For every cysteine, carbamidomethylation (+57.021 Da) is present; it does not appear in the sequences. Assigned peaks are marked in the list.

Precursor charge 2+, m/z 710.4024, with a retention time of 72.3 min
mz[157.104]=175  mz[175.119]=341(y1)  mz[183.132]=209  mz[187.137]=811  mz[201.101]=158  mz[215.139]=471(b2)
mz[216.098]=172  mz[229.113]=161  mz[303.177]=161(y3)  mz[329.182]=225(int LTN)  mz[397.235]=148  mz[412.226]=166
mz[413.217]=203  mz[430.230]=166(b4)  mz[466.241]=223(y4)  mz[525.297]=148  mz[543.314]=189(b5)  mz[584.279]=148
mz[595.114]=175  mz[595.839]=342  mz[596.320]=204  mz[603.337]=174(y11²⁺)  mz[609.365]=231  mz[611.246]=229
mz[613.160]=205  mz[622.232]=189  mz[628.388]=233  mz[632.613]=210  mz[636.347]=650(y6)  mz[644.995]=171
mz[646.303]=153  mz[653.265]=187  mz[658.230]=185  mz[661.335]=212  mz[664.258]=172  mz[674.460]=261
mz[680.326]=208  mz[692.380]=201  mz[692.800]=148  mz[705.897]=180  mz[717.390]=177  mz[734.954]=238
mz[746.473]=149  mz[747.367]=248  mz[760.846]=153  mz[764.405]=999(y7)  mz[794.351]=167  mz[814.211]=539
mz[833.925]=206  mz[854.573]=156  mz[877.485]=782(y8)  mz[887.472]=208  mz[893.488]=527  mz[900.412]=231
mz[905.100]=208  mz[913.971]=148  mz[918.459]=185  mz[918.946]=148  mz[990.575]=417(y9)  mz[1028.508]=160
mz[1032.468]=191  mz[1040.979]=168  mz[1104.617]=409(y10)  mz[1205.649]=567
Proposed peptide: TLTNLLQGLYGAR
Certainty: almost certain
PTMs: none
Elemental formula: C63H106N18O19
Monoisotopic mass: 1418.7882 Da
Precursor error: +1.5 ppm
Intensity explained: 31%
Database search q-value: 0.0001
Protein: CDP-diacylglycerol--inositol 3-phosphatidyltransferase (TGME49_207710, A0A125YUF8)
Position in protein: 233-245
Protein's organism: Toxoplasma gondii
Stretches of unproven order: T1-L2, G8-L9, G11-A12

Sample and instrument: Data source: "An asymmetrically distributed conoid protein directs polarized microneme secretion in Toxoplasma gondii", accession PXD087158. The sample originates from Toxoplasma gondii ME49. Conditions of this sample: extract: streptavidin enrichment of biotinylated proteins, in-gel tryptic digest. Enzyme used for proteolysis: trypsin.